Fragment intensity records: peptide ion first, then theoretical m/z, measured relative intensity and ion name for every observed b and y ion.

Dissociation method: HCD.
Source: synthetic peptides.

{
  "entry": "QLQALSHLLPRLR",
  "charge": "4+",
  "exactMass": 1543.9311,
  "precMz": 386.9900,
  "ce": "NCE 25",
  "ms2": [[175.12, 0.11, "y1"], [242.15, 0.05, "b2"], [271.18, 0.03, "y4++"], [288.20, 0.03, "y2"], [302.20, 0.25, "y7+++"], [327.72, 0.11, "y5++"], [331.21, 0.30, "y8+++"], [368.90, 0.24, "y9+++"], [384.27, 0.33, "y6++"], [392.58, 0.39, "y10+++"], [435.27, 0.03, "y11+++"], [441.25, 0.01, "b4"], [452.80, 0.39, "y7++"], [472.96, 0.04, "y12+++"], [496.31, 1.00, "y8++"], [541.36, 0.04, "y4"], [552.85, 0.26, "y9++"], [588.37, 0.28, "y10++"], [652.40, 0.05, "y11++"], [654.44, 0.03, "y5"]]
}

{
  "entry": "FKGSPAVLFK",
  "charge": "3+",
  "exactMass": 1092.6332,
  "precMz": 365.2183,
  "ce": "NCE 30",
  "ms2": [[147.11, 0.61, "y1"], [204.14, 0.04, "y3++"], [253.67, 0.01, "y4++"], [259.14, 0.18, "b5++"], [276.17, 0.20, "b2"], [294.18, 1.00, "y2"], [333.19, 0.02, "b3"], [337.72, 0.04, "y6++"], [407.27, 0.52, "y3"], [420.22, 0.44, "b4"], [506.33, 0.38, "y4"], [517.28, 0.01, "b5"], [577.37, 0.10, "y5"], [588.31, 0.33, "b6"], [687.38, 0.05, "b7"]]
}

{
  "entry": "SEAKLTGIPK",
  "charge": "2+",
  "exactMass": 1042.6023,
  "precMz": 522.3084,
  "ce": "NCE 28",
  "ms2": [[147.11, 0.16, "y1"], [217.08, 0.19, "b2"], [244.17, 1.00, "y2"], [288.12, 0.06, "b3"], [357.25, 0.04, "y3"], [378.75, 0.04, "y7++"], [414.27, 0.35, "y4"], [416.21, 0.04, "b4"], [478.79, 0.04, "y9++"], [515.32, 0.12, "y5"], [529.30, 0.07, "b5"], [628.40, 0.21, "y6"], [687.37, 0.10, "b7"], [756.50, 0.10, "y7"], [800.45, 0.34, "b8"], [827.53, 0.17, "y8"], [897.50, 0.03, "b9"]]
}

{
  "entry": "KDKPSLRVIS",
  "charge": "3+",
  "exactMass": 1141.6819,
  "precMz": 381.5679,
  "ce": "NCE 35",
  "ms2": [[106.05, 0.86, "y1"], [219.13, 0.07, "y2"], [244.13, 0.29, "b2"], [372.22, 0.07, "b3"], [386.24, 0.24, "y7++"], [413.25, 0.40, "b7++"], [450.29, 0.05, "y8++"], [462.78, 0.12, "b8++"], [474.30, 0.31, "y4"], [507.80, 0.05, "y9++"], [587.39, 0.31, "y5"], [674.42, 0.48, "y6"], [771.47, 1.00, "y7"]]
}

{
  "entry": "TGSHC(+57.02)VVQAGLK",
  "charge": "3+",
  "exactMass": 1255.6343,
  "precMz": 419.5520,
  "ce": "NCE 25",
  "ms2": [[147.11, 0.16, "y1"], [159.08, 0.10, "b2"], [258.66, 0.03, "y5++"], [260.20, 0.05, "y2"], [272.10, 0.06, "b5++"], [308.19, 0.03, "y6++"], [317.22, 0.18, "y3"], [321.64, 0.14, "b6++"], [371.17, 0.09, "b7++"], [383.17, 0.04, "b4"], [388.26, 0.44, "y4"], [435.20, 0.04, "b8++"], [437.74, 0.04, "y8++"], [470.72, 0.02, "b9++"], [506.27, 0.22, "y9++"], [516.31, 0.62, "y5"], [543.20, 0.10, "b5"], [549.79, 0.29, "y10++"], [578.30, 1.00, "y11++"], [615.38, 0.39, "y6"], [642.27, 0.43, "b6"], [714.45, 0.10, "y7"], [741.33, 0.16, "b7"], [869.39, 0.02, "b8"], [874.48, 0.19, "y8"], [997.45, 0.02, "b10"]]
}

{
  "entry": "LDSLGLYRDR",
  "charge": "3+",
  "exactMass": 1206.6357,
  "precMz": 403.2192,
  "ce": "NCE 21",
  "ms2": [[175.12, 0.03, "y1"], [229.12, 0.11, "b2"], [316.15, 0.02, "b3"], [390.21, 0.11, "y6++"], [446.75, 0.06, "y7++"], [490.27, 0.93, "y8++"], [547.78, 1.00, "y9++"]]
}

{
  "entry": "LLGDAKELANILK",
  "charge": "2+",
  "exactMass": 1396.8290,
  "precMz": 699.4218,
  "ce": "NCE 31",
  "ms2": [[147.11, 0.52, "y1"], [227.18, 0.44, "b2"], [260.20, 0.56, "y2"], [284.20, 0.07, "b3"], [373.28, 0.09, "y3"], [399.22, 0.17, "b4"], [456.26, 0.02, "b9++"], [464.79, 0.05, "y8++"], [470.26, 0.09, "b5"], [487.32, 0.12, "y4"], [500.31, 0.23, "y9++"], [513.28, 0.26, "b10++"], [557.83, 0.10, "y10++"], [558.36, 0.17, "y5"], [569.83, 0.09, "b11++"], [586.34, 1.00, "y11++"], [598.36, 0.06, "b6"], [626.37, 0.02, "b12++"], [642.88, 0.70, "y12++"], [671.45, 0.17, "y6"], [727.40, 0.12, "b7"], [800.49, 0.35, "y7"], [840.48, 0.11, "b8"], [911.52, 0.10, "b9"], [928.58, 0.25, "y8"], [999.62, 0.20, "y9"], [1025.56, 0.41, "b10"], [1114.65, 0.05, "y10"], [1138.65, 0.25, "b11"], [1171.67, 0.56, "y11"], [1251.73, 0.08, "b12"], [1284.75, 0.04, "y12"]]
}

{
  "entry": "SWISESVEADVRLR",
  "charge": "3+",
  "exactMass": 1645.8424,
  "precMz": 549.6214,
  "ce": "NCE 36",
  "ms2": [[175.12, 0.16, "y1"], [272.19, 0.26, "y4++"], [274.12, 0.67, "b2"], [288.20, 0.04, "y2"], [365.22, 0.09, "y6++"], [429.74, 0.05, "y7++"], [444.30, 0.03, "y3"], [479.28, 0.06, "y8++"], [522.79, 0.26, "y9++"], [543.37, 0.23, "y4"], [587.31, 0.17, "y10++"], [630.83, 1.00, "y11++"], [658.40, 0.04, "y5"], [687.37, 0.96, "y12++"], [729.44, 0.05, "y6"], [858.48, 0.08, "y7"], [957.55, 0.02, "y8"], [1044.58, 0.03, "y9"]]
}

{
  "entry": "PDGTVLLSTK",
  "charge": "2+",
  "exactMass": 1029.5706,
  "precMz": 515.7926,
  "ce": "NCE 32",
  "ms2": [[147.11, 0.19, "y1"], [213.09, 0.24, "b2"], [248.16, 0.14, "y2"], [270.11, 0.08, "b3"], [335.19, 0.29, "y3"], [371.16, 0.05, "b4"], [448.28, 0.17, "y4"], [470.22, 0.07, "b5"], [561.36, 0.20, "y5"], [583.31, 0.14, "b6"], [660.43, 0.13, "y6"], [696.39, 0.07, "b7"], [761.48, 0.08, "y7"], [783.42, 0.02, "b8"], [818.50, 0.26, "y8"], [933.53, 1.00, "y9"]]
}

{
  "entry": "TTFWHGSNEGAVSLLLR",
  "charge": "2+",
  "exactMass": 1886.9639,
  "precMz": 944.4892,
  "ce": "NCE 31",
  "ms2": [[175.12, 0.14, "y1"], [203.10, 0.08, "b2"], [288.20, 0.05, "y2"], [350.17, 0.11, "b3"], [401.29, 0.06, "y3"], [514.37, 0.04, "y4"], [536.25, 0.08, "b4"], [601.40, 0.12, "y5"], [673.31, 0.18, "b5"], [676.87, 0.54, "y13++"], [700.47, 0.06, "y6"], [730.33, 0.07, "b6"], [769.91, 0.17, "y14++"], [828.53, 0.20, "y8"], [843.44, 0.12, "y15++"], [931.41, 0.02, "b8"], [957.57, 0.11, "y9"], [1060.45, 0.04, "b9"], [1071.62, 0.12, "y10"], [1158.65, 0.23, "y11"], [1188.51, 0.04, "b11"], [1215.67, 1.00, "y12"], [1352.73, 0.37, "y13"], [1538.81, 0.05, "y14"]]
}

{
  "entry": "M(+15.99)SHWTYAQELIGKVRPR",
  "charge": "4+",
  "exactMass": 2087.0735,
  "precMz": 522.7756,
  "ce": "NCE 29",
  "ms2": [[175.12, 0.05, "y1"], [272.17, 0.02, "y2"], [313.55, 0.02, "y8+++"], [330.13, 0.02, "b5++"], [356.56, 0.02, "y9+++"], [356.73, 0.16, "y6++"], [372.13, 0.02, "b3"], [399.25, 0.02, "y10+++"], [411.67, 0.09, "b6++"], [413.27, 0.32, "y7++"], [422.93, 0.12, "y11+++"], [447.18, 0.11, "b7++"], [469.82, 0.53, "y8++"], [477.28, 0.03, "y12+++"], [510.96, 0.02, "y13+++"], [511.21, 0.05, "b8++"], [527.34, 0.02, "y4"], [534.34, 1.00, "y9++"], [558.21, 0.04, "b4"], [575.73, 0.05, "b9++"], [598.37, 0.77, "y10++"], [618.68, 0.02, "y15+++"], [633.89, 0.41, "y11++"], [647.69, 0.02, "y16+++"], [659.26, 0.20, "b5"], [715.42, 0.09, "y12++"], [765.94, 0.01, "y13++"], [822.32, 0.18, "b6"], [893.36, 0.15, "b7"], [1021.42, 0.03, "b8"], [1150.46, 0.02, "b9"]]
}

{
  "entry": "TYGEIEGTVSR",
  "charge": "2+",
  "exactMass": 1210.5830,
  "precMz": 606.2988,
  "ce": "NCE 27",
  "ms2": [[175.12, 0.02, "y1"], [262.15, 0.06, "y2"], [265.12, 0.50, "b2"], [322.14, 0.16, "b3"], [361.22, 0.04, "y3"], [381.21, 0.03, "y7++"], [451.18, 0.21, "b4"], [462.27, 0.04, "y4"], [519.29, 0.36, "y5"], [555.77, 0.08, "y10++"], [564.27, 0.05, "b5"], [648.33, 0.50, "y6"], [693.31, 0.02, "b6"], [761.42, 0.37, "y7"], [890.46, 0.10, "y8"], [947.48, 1.00, "y9"], [1110.54, 0.02, "y10"]]
}

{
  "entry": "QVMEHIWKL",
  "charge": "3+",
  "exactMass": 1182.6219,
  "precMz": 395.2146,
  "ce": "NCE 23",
  "ms2": [[132.10, 0.20, "y1"], [228.13, 0.01, "b2"], [260.20, 0.12, "y2"], [280.18, 0.05, "y4++"], [348.71, 0.16, "y5++"], [413.23, 0.24, "y6++"], [446.28, 0.18, "y3"], [478.75, 1.00, "y7++"], [526.77, 0.33, "b8++"], [528.29, 0.09, "y8++"], [559.36, 0.11, "y4"], [625.28, 0.02, "b5"], [696.42, 0.10, "y5"]]
}

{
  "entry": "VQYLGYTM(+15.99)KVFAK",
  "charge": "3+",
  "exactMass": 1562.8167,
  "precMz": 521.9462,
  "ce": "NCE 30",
  "ms2": [[147.11, 0.20, "y1"], [183.11, 0.02, "y3++"], [218.15, 0.18, "y2"], [228.13, 0.73, "b2"], [365.22, 0.19, "y3"], [391.20, 0.12, "b3"], [420.74, 0.09, "y7++"], [464.29, 0.10, "y4"], [502.27, 0.11, "y8++"], [504.28, 0.03, "b4"], [530.78, 0.65, "y9++"], [561.30, 0.01, "b5"], [587.32, 0.54, "y10++"], [592.38, 0.09, "y5"], [668.85, 1.00, "y11++"], [724.37, 0.57, "b6"], [732.88, 0.17, "y12++"], [739.42, 0.08, "y6"], [840.46, 0.23, "y7"], [1003.53, 0.08, "y8"], [1060.55, 0.43, "y9"], [1173.63, 0.06, "y10"]]
}